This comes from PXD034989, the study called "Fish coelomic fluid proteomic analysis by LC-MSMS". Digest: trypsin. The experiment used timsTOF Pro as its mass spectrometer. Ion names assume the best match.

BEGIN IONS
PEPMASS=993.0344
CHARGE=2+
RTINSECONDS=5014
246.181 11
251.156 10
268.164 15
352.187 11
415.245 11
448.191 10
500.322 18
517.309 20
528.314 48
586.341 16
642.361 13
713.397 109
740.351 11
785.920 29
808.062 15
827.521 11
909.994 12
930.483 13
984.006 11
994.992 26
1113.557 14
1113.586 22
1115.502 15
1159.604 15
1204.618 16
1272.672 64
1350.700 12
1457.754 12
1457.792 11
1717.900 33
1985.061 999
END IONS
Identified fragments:
517.31,y5
1272.67,y12
1457.75,y15
785.92,y16^2+
1717.90,y17
268.16,b3
528.31,b5
642.36,b7
713.40,b8
500.32,a5
1985.06,precursor
Sequence: APVFIGGAPESLLSEGIATR
Certainty: 90%
Calculated monoisotopic mass: 1984.0629 Da; Mass error: -4.4 ppm; Intensity explained: 83%; Bonds covered: 6 of 19; Protein match: Laminin subunit alpha-4 (LOC106607733, A0A1S3S809); Precursor neutral mass: 1984.054 Da